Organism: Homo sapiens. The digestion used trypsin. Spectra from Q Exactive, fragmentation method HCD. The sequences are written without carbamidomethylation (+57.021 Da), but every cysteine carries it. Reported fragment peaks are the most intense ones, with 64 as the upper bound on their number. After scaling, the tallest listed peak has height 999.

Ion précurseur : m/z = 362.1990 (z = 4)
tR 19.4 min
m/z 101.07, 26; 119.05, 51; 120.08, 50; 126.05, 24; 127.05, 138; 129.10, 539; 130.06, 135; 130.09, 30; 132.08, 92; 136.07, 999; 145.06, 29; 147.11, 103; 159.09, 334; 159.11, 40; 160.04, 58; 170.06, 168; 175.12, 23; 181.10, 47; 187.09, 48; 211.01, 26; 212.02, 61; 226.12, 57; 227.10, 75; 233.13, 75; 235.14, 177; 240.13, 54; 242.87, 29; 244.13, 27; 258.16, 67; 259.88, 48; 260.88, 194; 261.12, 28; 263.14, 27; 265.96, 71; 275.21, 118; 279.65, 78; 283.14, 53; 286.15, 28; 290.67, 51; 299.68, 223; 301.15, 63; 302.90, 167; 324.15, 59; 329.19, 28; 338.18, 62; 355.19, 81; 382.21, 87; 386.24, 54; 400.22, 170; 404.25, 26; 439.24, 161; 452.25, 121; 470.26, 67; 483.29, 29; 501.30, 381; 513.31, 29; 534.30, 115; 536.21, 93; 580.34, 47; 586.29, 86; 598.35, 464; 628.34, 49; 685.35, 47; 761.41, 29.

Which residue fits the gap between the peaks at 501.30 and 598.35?
A residue mass of 97.05, that of proline (P), matches the observed gap of 97.05.

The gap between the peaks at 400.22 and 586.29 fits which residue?
The gap is 186.07, which matches tryptophan (W), residue mass 186.08.

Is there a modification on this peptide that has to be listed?
None.

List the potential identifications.
GDKVWVYPPEKK (near certain)

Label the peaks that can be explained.
* 129.10 = y1-H2O
* 130.09 = y1-NH3
* 136.07 = imm(Y)
* 145.06 = a2
* 147.11 = y1
* 159.09 = imm(W)
* 227.10 = internal PE
* 233.13 = internal YP-CO
* 235.14 = internal VY-CO
* 244.13 = internal DK
* 258.16 = internal VW-CO
* 261.12 = internal YP
* 263.14 = internal VY
* 275.21 = y2
* 283.14 = b3-H2O
* 286.15 = internal VW
* 290.67 = y5-H2O 2+
* 299.68 = y5 2+
* 301.15 = b3
* 324.15 = internal PPE
* 355.19 = internal PEK
* 382.21 = b4-H2O
* 386.24 = y3-H2O
* 400.22 = b4
* 404.25 = y3
* 452.25 = internal PPEK
* 483.29 = y4-H2O
* 501.30 = y4
* 580.34 = y5-H2O
* 586.29 = b5
* 598.35 = y5
* 761.41 = y6

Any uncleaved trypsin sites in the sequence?
2: after K3 and K11.

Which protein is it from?
Hemopexin (HPX, P02790), residues 113 to 124.

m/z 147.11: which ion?
m/z 147.11 represents y1, namely the last residue (K), charge 1+.